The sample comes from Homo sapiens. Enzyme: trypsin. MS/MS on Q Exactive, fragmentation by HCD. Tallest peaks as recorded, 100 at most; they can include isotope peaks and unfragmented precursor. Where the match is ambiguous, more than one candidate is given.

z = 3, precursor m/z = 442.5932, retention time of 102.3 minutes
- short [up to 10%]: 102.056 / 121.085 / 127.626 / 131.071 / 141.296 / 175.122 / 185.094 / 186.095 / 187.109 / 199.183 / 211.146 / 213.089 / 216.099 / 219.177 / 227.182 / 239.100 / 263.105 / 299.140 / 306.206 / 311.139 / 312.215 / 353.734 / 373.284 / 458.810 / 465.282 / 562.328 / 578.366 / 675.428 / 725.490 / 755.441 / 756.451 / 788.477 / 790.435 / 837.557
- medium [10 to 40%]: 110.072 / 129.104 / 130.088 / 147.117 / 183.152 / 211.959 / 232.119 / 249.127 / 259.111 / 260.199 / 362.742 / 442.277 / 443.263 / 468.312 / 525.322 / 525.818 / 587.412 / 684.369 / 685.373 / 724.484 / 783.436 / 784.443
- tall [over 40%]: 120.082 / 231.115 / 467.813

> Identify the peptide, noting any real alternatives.
EFDPLHTLLLK
ID confidence: 0.99

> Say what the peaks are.
y2	260.199
y3	373.284
y5	587.412
y6	724.484
y6 2+	362.742
y7	837.557
y8 2+	467.813
y9 2+	525.322
y1-H2O	129.104
y1-NH3	130.088
y6-H2O 2+	353.734
y8-H2O 2+	458.810
b2-H2O	259.111
a1	102.056
a2	249.127
int. PL-CO	183.152
int. DP-CO	185.094
int. PL	211.146
int. DP	213.089
int. FD	263.105
int. LHTL	465.282
int. PLHTLL	675.428
imm H	110.072
imm F	120.082
imm F 13C	121.085
y8 2+ 13C	468.312
y9 2+ 13C	525.818
y6 13C	725.490